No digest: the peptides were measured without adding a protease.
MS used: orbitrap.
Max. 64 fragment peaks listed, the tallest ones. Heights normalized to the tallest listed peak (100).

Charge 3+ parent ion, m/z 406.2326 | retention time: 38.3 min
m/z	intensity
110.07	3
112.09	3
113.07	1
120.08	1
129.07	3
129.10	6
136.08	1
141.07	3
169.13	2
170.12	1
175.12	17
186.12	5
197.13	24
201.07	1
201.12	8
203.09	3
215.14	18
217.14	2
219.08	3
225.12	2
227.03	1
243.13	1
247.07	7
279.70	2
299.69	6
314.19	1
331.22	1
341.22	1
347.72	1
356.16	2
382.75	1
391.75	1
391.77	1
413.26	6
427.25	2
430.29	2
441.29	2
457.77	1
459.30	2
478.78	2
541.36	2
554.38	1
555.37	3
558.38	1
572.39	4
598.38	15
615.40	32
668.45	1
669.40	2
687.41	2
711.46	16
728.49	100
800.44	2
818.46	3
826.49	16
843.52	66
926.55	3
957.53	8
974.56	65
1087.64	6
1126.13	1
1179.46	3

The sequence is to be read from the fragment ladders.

The 3+ precursor ion, m/z 406.2326, has neutral mass 1215.676 Da.

From the C-terminus, the y series, with water plus one proton (19.018) as its origin:
y1 175.12: +156.10 = R
y2 331.22: +156.10 = R
y3 430.29: +99.07 = V
y4 558.38: +128.09 = K
y5 615.40: +57.02 = G
y6 728.49: +113.09 = L/I
y7 843.52: +115.03 = D
y8 974.56: +131.04 = M
y9 1087.64: +113.08 = L/I
From the final y ion to the whole peptide (MH+): 129.04 = E

Spectrum assigned to ELMDLGKVRR (calc. 1215.676 Da). The masses do not tell L from I, so that choice is not read from the ladders.

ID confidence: 0.99
Assignments:
112.09  immonium R-NH3
175.12  y1
186.12  int GK
215.14  a2
219.08  int MD-CO
225.12  b2-H2O
243.13  b2
247.07  int MD
279.70  y4^2
299.69  y5-NH3^2
314.19  y2-NH3
331.22  y2
356.16  b3-H2O
413.26  y3-NH3
430.29  y3
441.29  int GKVR
478.78  y8-H2O^2
541.36  y4-NH3
558.38  y4
598.38  y5-NH3
615.40  y5
711.46  y6-NH3
728.49  y6
826.49  y7-NH3
843.52  y7
957.53  y8-NH3
974.56  y8
1087.64  y9